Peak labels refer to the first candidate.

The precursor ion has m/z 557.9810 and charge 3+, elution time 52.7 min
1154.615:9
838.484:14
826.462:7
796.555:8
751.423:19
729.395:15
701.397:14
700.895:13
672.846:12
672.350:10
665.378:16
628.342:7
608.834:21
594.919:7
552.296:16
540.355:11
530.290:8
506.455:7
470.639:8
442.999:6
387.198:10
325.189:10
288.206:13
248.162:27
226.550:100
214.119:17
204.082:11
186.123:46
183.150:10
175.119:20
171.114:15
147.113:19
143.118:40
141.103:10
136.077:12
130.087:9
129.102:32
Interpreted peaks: y1 147.113, y2 248.162, y10++ 552.296, y11++ 608.834, y12++ 665.378, y13++ 700.895, y14++ 751.423, b2 171.114, y1-H2O 129.102, y1-NH3 130.087, b4-H2O 325.189, a2 143.118, y13++ isotope 701.397
Proposed peptide: GLTAILVERGEGVETK (fairly confident, 90%)
Modifications: none; Error: +0.5 ppm; Bonds covered: 7 of 15; From protein: Cytochrome b5 heme-binding domain-containing protein (FOMPIDRAFT_1059777, S8FIT0)

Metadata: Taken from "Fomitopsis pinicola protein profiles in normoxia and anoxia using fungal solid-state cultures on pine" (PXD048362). The biological source of the sample is Fomitopsis pinicola. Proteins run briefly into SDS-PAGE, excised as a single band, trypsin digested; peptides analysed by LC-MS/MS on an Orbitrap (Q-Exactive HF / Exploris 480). The digest was prepared with trypsin. The instrument used was Orbitrap Exploris 480.